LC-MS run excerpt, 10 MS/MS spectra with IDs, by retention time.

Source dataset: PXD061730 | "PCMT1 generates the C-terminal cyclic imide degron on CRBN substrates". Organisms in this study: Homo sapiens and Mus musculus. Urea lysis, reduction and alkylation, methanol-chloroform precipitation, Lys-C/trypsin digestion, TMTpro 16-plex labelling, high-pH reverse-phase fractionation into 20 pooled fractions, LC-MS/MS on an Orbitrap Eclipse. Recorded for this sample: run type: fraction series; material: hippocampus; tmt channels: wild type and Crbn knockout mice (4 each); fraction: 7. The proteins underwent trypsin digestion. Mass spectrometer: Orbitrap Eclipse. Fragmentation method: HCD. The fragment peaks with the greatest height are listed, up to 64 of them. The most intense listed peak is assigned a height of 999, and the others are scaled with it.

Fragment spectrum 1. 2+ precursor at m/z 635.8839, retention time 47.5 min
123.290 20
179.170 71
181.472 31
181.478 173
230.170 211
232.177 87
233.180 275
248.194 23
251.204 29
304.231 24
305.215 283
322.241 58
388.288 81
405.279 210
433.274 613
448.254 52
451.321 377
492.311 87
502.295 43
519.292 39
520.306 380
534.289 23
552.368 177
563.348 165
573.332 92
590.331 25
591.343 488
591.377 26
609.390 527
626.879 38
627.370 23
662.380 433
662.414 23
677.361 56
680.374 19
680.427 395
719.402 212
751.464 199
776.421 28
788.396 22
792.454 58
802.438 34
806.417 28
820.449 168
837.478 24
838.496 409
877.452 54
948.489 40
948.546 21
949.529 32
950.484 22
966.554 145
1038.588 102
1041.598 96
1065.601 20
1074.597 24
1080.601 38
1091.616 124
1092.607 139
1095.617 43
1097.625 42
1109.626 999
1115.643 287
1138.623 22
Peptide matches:
#1 (tmtpro)-QSAAGTK(tmtpro) | near certain
PTMs: a TMTpro tag on the N-terminus and a TMTpro tag on K7 | Precursor error: -0.4 ppm | Measured neutral mass: 1269.753 Da
Peak identities: whole tag 305.215, a1 405.279, b1 433.274, y1 451.321, a2 492.311, b2-H2O 502.295, b2 520.306, y2 552.368, a3 563.348, b3-H2O 573.332, b3 591.343, y3-H2O 591.377, y3 609.390, precursor-H2O^2 626.879, precursor-NH3^2 627.370, b4 662.380, y4-H2O 662.414, y4 680.427, b5 719.402, y5 751.464, a6 792.454, b6-H2O 802.438, b6 820.449, y6 838.496

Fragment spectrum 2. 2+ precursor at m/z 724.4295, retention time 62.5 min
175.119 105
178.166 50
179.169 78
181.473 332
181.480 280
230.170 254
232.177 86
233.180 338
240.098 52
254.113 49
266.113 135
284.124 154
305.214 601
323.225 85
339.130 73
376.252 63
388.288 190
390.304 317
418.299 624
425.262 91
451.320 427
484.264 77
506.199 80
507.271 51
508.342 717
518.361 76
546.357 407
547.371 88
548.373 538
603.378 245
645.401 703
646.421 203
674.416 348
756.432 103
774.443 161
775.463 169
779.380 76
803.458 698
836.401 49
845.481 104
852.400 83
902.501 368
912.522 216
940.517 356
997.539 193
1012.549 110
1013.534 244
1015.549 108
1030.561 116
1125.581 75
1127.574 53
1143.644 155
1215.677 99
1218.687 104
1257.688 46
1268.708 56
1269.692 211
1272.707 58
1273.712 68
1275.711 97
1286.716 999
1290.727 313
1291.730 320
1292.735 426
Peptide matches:
#1 (tmtpro)-LQGAEHGK(tmtpro) | near certain
PTMs: a TMTpro tag on the N-terminus and a TMTpro tag on K8 | Precursor error: +0.3 ppm | Measured neutral mass: 1446.844 Da
Peak identities: whole tag 305.214, a1 390.304, b1 418.299, y1 451.320, y7-NH3^2 507.271, y2 508.342, a2 518.361, b2 546.357, b3 603.378, y3 645.401, a4 646.421, b4 674.416, y4-H2O 756.432, y4 774.443, a5 775.463, b5 803.458, y5 845.481, y6 902.501, a6 912.522, b6 940.517, b7 997.539, y7-H2O 1012.549, y7-NH3 1013.534, y7 1030.561

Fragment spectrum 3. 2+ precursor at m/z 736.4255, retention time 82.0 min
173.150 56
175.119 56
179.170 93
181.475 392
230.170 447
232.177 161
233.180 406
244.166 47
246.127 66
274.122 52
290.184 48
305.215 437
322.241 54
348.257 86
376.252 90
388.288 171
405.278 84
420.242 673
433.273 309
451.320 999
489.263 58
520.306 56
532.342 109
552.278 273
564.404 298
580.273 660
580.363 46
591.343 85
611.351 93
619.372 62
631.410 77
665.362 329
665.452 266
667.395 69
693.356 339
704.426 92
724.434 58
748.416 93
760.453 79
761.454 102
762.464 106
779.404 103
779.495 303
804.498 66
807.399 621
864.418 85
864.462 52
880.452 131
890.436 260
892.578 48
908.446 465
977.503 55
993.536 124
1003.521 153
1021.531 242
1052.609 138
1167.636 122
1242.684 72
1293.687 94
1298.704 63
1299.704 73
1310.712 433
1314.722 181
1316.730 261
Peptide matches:
#1 (tmtpro)-DC(cam)INTIK(tmtpro) | near certain
PTMs: a TMTpro tag on the N-terminus, carbamidomethylation on C2 and a TMTpro tag on K7 | Precursor error: +0.2 ppm | Protein: Mitochondrial outer membrane protein SLC25A46 (Slc25a46, Q9CQS4) | Measured neutral mass: 1470.836 Da
Peak identities: internal-C(cam)I-CO 246.127, internal-C(cam)I 274.122, whole tag 305.215, b1 420.242, y1 451.320, a2 552.278, y2 564.404, b2 580.273, a3 665.362, y3 665.452, b3 693.356, y4-NH3 762.464, a4 779.404, y4 779.495, b4 807.399, a5 880.452, b5-H2O 890.436, y5 892.578, b5 908.446, a6 993.536, b6-H2O 1003.521, b6 1021.531, y6 1052.609

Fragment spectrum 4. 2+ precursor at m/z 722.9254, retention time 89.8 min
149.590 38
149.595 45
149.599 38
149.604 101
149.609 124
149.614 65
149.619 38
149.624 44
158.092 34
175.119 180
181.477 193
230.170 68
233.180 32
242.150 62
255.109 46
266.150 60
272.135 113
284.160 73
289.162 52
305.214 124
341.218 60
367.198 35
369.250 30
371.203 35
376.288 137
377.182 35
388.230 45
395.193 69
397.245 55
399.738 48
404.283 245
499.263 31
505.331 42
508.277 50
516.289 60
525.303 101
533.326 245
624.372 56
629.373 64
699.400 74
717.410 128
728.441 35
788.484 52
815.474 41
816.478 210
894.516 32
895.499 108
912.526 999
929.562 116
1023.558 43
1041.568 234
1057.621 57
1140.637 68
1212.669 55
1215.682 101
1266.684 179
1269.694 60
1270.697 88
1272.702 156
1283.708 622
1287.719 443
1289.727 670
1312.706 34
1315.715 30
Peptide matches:
#1 (tmtpro)-VEPSVLQVNR | near certain
PTMs: a TMTpro tag on the N-terminus | Precursor error: -0.5 ppm | Protein: Sorting nexin-16 (Snx16, Q8C080) | Measured neutral mass: 1443.836 Da
Peak identities: y1-NH3 158.092, y1 175.119, internal-LQ 242.150, internal-PSV-H2O 266.150, y2-NH3 272.135, internal-PSV 284.160, y2 289.162, whole tag 305.214, internal-VLQ 341.218, y3-NH3 371.203, a1 376.288, y3 388.230, internal-PSVL 397.245, b1 404.283, y4-NH3 499.263, a2 505.331, y4 516.289, internal-PSVLQ 525.303, b2 533.326, internal-PSVLQV 624.372, y5 629.373, b4-H2O 699.400, b4 717.410, y6 728.441, a5 788.484, y7 815.474, b5 816.478, y8-H2O 894.516, y8-NH3 895.499, y8 912.526, b6 929.562, y9-H2O 1023.558, y9 1041.568, b7 1057.621

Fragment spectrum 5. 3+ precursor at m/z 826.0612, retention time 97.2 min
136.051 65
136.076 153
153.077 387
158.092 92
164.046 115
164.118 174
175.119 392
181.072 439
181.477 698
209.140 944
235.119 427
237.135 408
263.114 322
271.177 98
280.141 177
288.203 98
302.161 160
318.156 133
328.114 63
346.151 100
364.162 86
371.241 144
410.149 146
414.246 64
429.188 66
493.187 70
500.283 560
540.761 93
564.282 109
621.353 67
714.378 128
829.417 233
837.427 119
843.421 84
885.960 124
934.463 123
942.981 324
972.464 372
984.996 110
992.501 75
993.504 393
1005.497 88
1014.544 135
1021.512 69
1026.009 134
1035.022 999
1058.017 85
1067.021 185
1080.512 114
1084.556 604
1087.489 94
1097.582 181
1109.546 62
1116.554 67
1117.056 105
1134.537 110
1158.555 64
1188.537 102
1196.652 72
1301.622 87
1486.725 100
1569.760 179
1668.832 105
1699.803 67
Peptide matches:
#1 (tmtpro)-TTNTDNEYVEASNAIEASSR | very likely
PTMs: a TMTpro tag on the N-terminus | Precursor error: -2.8 ppm | Protein: Melanoma-associated antigen D1 (Tro, Q6DIC6) | Measured neutral mass: 2475.162 Da
Peak identities: imm Y 136.076, y1-NH3 158.092, y1 175.119, b3 621.353, y8-H2O 829.417, b5 837.427, y9 934.463, y10 1005.497, b7 1080.512, y11 1134.537

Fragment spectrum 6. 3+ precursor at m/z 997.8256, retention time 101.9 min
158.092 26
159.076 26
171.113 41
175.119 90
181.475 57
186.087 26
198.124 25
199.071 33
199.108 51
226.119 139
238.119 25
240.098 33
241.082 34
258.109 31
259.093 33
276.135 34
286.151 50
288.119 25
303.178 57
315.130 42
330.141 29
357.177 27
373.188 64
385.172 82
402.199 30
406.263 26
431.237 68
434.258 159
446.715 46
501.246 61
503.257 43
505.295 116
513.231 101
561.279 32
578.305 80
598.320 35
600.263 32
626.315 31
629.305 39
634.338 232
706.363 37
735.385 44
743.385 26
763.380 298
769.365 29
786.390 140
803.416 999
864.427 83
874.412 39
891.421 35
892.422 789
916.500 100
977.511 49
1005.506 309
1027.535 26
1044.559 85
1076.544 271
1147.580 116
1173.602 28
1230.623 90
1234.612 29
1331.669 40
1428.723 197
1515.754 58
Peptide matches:
#1 (tmtpro)-EAEEELAASGGQSPTGEQIPQFQQR | near certain
PTMs: a TMTpro tag on the N-terminus | Precursor error: +0.3 ppm | Protein: Microtubule-actin cross-linking factor 1, isoforms 6/7 (Macf1, Q69ZZ9) | Measured neutral mass: 2990.455 Da
Peak identities: y1-NH3 158.092, internal-AS 159.076, internal-PT-CO 171.113, y1 175.119, internal-GQ 186.087, internal-PQ-CO 198.124, internal-PT 199.108, internal-PQ 226.119, internal-EQ-H2O 240.098, internal-EE-H2O 241.082, internal-EQ 258.109, internal-EE 259.093, internal-QF 276.135, y2-NH3 286.151, internal-TGE 288.119, y2 303.178, internal-GEQ 315.130, internal-SGGQ 330.141, internal-PQF 373.188, internal-PTGE 385.172, a1 406.263, y3 431.237, b1 434.258, internal-PQFQ 501.246, b2 505.295, internal-PTGEQ 513.231, y4-NH3 561.279, y4 578.305, internal-PTGEQI 626.315, internal-PQFQQ 629.305, b3 634.338, y5 706.363, a4 735.385, b4 763.380, y6-NH3 786.390, y6 803.416, a5 864.427, b5-H2O 874.412, b5 892.422, y7 916.500, a6 977.511, b6 1005.506, y8-NH3 1027.535, y8 1044.559, b7 1076.544, b8 1147.580, y9 1173.602, y10 1230.623, b9 1234.612, y11 1331.669, y12 1428.723, y13 1515.754

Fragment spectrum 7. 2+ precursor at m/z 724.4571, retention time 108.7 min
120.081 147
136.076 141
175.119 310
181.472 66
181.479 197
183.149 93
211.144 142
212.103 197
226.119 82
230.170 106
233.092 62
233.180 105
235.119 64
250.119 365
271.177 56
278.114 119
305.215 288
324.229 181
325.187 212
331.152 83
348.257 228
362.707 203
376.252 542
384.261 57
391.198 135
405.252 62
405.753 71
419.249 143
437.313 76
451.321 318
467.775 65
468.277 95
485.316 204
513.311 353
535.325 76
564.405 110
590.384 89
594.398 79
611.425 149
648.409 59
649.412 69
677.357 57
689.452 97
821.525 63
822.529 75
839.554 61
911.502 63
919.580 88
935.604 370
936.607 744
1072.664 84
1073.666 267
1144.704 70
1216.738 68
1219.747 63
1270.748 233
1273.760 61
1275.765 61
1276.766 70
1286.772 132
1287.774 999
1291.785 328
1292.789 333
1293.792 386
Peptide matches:
#1 (tmtpro)-AHPNLPILIR | near certain
PTMs: a TMTpro tag on the N-terminus | Precursor error: +0.1 ppm | Protein: NADH dehydrogenase [ubiquinone] 1 alpha subcomplex subunit 2 (Ndufa2, Q9CQ75) | Measured neutral mass: 1446.900 Da
Peak identities: y1 175.119, y2-NH3 271.177, whole tag 305.215, internal-LPI 324.229, internal-PNL 325.187, a1 348.257, b1 376.252, y3-NH3 384.261, b5^2 419.249, internal-LPIL 437.313, b6^2 467.775, a2 485.316, b2 513.311, internal-PNLPI 535.325, y5-NH3 594.398, y5 611.425, internal-PNLPIL 648.409, y7-NH3 821.525, y8 935.604, y9 1072.664

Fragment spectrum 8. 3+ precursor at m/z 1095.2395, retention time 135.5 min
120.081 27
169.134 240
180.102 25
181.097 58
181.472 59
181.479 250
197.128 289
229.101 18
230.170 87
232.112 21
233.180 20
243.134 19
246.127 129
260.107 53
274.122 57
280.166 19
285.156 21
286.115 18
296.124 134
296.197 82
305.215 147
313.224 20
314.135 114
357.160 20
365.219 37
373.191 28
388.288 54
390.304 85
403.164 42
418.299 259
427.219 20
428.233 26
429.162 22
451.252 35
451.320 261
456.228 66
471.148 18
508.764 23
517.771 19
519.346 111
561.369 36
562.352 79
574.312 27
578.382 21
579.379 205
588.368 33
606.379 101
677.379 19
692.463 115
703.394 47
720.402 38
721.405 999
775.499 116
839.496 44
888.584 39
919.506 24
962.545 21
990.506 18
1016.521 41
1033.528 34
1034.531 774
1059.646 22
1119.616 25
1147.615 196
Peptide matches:
#1 (tmtpro)-LTSDPTDIPVVC(cam)LESDNGNIM(ox)IQK(tmtpro) | very likely
PTMs: a TMTpro tag on the N-terminus, carbamidomethylation on C12, oxidation on M21 and a TMTpro tag on K24 | Precursor error: -0.2 ppm | Measured neutral mass: 3282.697 Da
Peak identities: internal-PV-CO 169.134, internal-PV 197.128, internal-VC(cam)-CO 232.112, internal-LE 243.134, internal-C(cam)L-CO 246.127, internal-VC(cam) 260.107, internal-C(cam)L 274.122, internal-GNI 285.156, internal-NGN 286.115, internal-DPT-H2O 296.124, internal-PVV 296.197, whole tag 305.215, internal-DPT 314.135, internal-VC(cam)L 373.191, a1 390.304, internal-C(cam)LE 403.164, b1 418.299, internal-PTDI 427.219, internal-DPTD 429.162, y1 451.320, internal-PVVC(cam) 456.228, b2 519.346, y2-H2O 561.369, y2-NH3 562.352, a3 578.382, y2 579.379, b3-H2O 588.368, b3 606.379, y3 692.463, b4-H2O 703.394, b4 721.405, y4-CH4SO 775.499, y4 839.496, y5-CH4SO 888.584, b6 919.506, b7-H2O 1016.521, b7 1034.531, y7-CH4SO 1059.646, a8 1119.616, b8 1147.615

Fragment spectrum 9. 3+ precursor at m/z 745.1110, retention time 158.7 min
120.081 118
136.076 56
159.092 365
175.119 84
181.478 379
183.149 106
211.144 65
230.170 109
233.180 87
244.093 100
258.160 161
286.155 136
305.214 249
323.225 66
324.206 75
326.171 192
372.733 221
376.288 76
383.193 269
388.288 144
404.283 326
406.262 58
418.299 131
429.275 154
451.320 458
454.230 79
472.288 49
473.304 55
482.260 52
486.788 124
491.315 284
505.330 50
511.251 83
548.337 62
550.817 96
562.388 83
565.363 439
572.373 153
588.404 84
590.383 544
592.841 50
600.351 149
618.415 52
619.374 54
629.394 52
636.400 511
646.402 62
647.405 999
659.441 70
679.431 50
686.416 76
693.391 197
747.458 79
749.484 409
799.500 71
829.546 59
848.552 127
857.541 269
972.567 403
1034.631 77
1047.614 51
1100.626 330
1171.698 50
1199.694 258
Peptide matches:
#1 (tmtpro)-VSVGPLDQVWVIANK(tmtpro) | near certain
PTMs: a TMTpro tag on the N-terminus and a TMTpro tag on K15 | Precursor error: -0.7 ppm | Measured neutral mass: 2232.311 Da
Peak identities: imm W 159.092, internal-PL-CO 183.149, internal-PL 211.144, internal-DQ 244.093, internal-VW-CO 258.160, internal-VW 286.155, whole tag 305.214, internal-PLD 326.171, a1 376.288, internal-GPLD 383.193, b1 404.283, y1 451.320, internal-PLDQ 454.230, b2-H2O 473.304, b2 491.315, y2-NH3 548.337, a3 562.388, y2 565.363, b3-H2O 572.373, b3 590.383, y3-NH3 619.374, b4-H2O 629.394, y3 636.400, b4 647.405, y4 749.484, a6 829.546, y5 848.552, b6 857.541, b7 972.567, y6 1034.631, b8 1100.626, a9 1171.698, b9 1199.694

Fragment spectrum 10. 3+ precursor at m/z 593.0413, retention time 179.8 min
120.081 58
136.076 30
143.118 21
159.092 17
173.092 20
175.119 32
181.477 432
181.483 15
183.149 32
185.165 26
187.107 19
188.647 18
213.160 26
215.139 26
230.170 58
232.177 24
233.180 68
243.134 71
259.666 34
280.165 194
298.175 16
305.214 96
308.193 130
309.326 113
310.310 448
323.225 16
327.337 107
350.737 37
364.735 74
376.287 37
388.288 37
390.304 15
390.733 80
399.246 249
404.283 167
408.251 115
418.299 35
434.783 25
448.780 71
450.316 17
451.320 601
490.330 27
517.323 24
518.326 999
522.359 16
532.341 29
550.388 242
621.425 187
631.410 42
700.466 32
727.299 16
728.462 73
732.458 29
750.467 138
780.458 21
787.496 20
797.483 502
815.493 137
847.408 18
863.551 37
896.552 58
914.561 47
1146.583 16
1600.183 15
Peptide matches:
#1 (tmtpro)-VNPLSVLEAVK(tmtpro) | near certain
PTMs: a TMTpro tag on the N-terminus and a TMTpro tag on K11 | Precursor error: +0.8 ppm | Protein: Peroxiredoxin-like 2A (Prxl2a, Q9CYH2) | Measured neutral mass: 1776.102 Da
Peak identities: internal-VL-CO 185.165, internal-SV 187.107, internal-VL 213.160, internal-LE-CO 215.139, internal-LE 243.134, internal-PLS-H2O 280.165, internal-PLS 298.175, whole tag 305.214, a1 376.287, b1 404.283, y1 451.320, a2 490.330, b2 518.326, y2 550.388, y3 621.425, a4 700.466, b4 728.462, y4-H2O 732.458, y4 750.467, a5 787.496, b5-H2O 797.483, b5 815.493, y5 863.551, b6-H2O 896.552, b6 914.561